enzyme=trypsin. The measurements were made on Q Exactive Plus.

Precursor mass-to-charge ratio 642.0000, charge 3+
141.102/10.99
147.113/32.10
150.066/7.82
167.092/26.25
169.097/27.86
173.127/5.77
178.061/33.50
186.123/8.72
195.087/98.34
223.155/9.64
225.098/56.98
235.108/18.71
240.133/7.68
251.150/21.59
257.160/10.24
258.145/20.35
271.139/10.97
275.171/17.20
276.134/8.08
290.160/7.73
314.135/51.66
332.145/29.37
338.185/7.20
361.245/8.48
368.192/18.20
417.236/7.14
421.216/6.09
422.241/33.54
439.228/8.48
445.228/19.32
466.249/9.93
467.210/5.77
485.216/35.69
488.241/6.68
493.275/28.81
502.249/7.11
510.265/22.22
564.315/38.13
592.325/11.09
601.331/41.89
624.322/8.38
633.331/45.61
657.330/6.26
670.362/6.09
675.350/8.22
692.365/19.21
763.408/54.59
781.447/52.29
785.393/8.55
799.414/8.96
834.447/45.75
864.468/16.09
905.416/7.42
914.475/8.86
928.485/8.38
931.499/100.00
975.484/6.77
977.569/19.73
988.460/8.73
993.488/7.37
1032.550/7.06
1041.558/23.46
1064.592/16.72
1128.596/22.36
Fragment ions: internal PA-CO (141.10) | y1 (147.11) | a2 (167.09) | internal PA (169.10) | internal GK (186.12) | b2 (195.09) | internal HL-CO (223.16) | internal PAA (240.13) | internal HL (251.15) | y2-H2O (257.16) | y2-NH3 (258.15) | internal AAQ (271.14) | y2 (275.17) | internal FQ (276.13) | b3-H2O (314.14) | b3 (332.15) | internal PAAQ (368.19) | a4 (417.24) | y3 (422.24) | internal PAAQA (439.23) | b4 (445.23) | y9²⁺ (466.25) | b9-H2O²⁺ (488.24) | y4 (493.28) | b5 (502.25) | internal PAAQAA (510.27) | y5 (564.32) | y6-NH3 (675.35) | y6 (692.37) | y7 (763.41) | y8 (834.45) | y9-NH3 (914.48) | y9 (931.50) | b9-H2O (975.48) | b9 (993.49) | y10 (1032.55)
Best match: GHHLGKDFTPAAQAAFQK (99%)
Error: +1.6 ppm; Intensity explained: 63%; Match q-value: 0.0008; Termini: one end was not made by the enzyme; Residues the ladder does not order: G1-H2, K6-F8